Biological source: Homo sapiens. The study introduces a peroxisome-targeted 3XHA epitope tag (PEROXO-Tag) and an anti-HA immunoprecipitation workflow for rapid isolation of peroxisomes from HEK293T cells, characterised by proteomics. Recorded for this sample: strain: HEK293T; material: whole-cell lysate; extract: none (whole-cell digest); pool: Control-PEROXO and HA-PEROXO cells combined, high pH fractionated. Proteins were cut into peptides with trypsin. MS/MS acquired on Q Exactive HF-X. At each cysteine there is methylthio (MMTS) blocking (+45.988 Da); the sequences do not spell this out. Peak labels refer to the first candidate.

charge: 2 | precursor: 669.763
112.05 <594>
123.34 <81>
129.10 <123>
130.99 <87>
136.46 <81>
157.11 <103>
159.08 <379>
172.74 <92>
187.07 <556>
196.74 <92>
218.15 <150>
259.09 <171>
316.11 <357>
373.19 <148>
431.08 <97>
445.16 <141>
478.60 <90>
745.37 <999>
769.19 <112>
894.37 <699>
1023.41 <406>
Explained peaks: 129.10 y1-H2O, 159.08 a2, 187.07 b2, 218.15 y2, 259.09 int EE, 316.11 b3, 373.19 y7++, 445.16 b4, 745.37 y7, 894.37 y8, 1023.41 y9
Peptide call: DAEECPETAEAK 90%
Modifications: only the fixed ones; Chemical formula: C52H83N13O24S2; Calculated mass: 1337.5115 Da; Share of listed intensity explained: 74%; Backbone bonds with an ion: 5 of 11; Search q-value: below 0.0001; Protein match: Serine/threonine-protein phosphatase 6 regulatory subunit 3 (PPP6R3, Q5H9R7); Location: 832-843; Order not fixed by the main ion series: D1-A2, P6-E10, A11-K12